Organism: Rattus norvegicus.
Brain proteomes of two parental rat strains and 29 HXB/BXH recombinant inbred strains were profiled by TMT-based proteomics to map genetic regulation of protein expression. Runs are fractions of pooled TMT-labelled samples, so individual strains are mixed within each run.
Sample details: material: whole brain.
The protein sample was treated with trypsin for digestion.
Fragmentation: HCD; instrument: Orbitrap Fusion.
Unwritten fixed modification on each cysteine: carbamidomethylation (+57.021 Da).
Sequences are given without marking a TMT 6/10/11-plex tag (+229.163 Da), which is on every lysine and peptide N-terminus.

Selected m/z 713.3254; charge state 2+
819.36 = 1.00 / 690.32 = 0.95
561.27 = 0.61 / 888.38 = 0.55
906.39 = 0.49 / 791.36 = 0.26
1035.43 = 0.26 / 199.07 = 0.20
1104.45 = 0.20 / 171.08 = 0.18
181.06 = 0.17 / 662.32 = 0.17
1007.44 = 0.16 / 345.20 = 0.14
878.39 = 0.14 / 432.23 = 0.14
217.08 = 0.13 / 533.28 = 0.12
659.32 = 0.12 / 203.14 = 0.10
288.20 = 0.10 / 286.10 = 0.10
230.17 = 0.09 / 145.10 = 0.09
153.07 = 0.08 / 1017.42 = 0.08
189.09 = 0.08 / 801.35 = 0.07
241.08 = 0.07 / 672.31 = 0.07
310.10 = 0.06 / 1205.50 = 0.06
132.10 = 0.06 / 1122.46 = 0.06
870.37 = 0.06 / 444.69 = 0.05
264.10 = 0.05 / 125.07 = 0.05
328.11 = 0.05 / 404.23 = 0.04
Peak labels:
132.10 y1
203.14 y2
345.20 b1
432.23 b2
561.27 b3
690.32 b4
819.36 b5
906.39 b6
1035.43 b7
1122.46 b8
672.31 b4-H2O
801.35 b5-H2O
888.38 b6-H2O
1017.42 b7-H2O
1104.45 b8-H2O
1205.50 b9-H2O
404.23 a2
533.28 a3
662.32 a4
791.36 a5
878.39 a6
1007.44 a7
171.08 int ST-H2O
189.09 int ST
199.07 int SE-H2O
217.08 int SE
230.17 intact tag
Peptide call: DSEEESESTAL (confidence 99%)
Formula: C54[13C]4H93N12[15N]O28 | Error: +0.3 ppm | Cleavages seen: 10 of 10 | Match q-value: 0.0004 | Measured neutral mass: 1424.636 Da